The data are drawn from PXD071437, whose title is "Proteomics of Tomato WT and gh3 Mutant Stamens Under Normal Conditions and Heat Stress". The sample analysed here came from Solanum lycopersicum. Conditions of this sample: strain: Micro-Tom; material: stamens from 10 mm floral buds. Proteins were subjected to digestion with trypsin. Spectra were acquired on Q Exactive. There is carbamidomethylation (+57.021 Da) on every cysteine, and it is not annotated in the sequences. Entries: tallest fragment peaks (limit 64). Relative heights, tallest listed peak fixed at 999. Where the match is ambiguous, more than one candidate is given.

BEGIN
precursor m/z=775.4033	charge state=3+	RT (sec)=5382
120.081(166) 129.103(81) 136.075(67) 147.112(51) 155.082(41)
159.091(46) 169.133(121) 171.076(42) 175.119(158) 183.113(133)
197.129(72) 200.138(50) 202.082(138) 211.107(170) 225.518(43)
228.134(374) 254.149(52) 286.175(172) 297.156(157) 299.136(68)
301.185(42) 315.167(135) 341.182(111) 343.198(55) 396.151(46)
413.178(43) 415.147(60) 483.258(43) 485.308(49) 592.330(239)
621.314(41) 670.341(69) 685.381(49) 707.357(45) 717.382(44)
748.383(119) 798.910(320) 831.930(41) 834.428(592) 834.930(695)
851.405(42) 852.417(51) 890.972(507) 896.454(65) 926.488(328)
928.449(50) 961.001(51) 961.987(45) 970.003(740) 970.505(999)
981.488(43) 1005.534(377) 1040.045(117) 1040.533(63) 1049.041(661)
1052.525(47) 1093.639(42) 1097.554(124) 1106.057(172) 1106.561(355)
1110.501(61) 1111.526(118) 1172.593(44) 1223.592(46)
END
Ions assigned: 175.119 (y1 +R), 592.330 (y4 +NRF), 707.357 (y5 +D), 670.341 (y11 2+), 748.383 (y13 2+ +GV), 798.910 (y14 2+ +T), 834.428 (y15 2+ +A), 890.972 (y16 2+ +I), 926.488 (y17 2+ +A), 970.003 (y18 2+ +S), 1049.041 (y20 2+ +SA), 1106.057 (y21 2+ +N), 228.134 (b2 +IN), 315.167 (b3 +S), 1110.501 (y9-NH3), 961.001 (y18-H2O 2+), 1040.533 (y20-NH3 2+), 1097.554 (y21-NH3 2+), 211.107 (b2-NH3), 297.156 (b3-H2O), 200.138 (a2), 202.082 (internal-NS), 286.175 (internal-IAT), 343.198 (internal-ASAI), 120.081 (imm. F), 834.930 (y15 2+ M+1), 970.505 (y18 2+ M+1), 1106.561 (y21 2+ M+1)
What it could be: {"INSASAIATGVVLGSFEDNRFR": "99%"}
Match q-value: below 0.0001
Residues the ladder does not order: G10-V11, V12-E17, N19-F21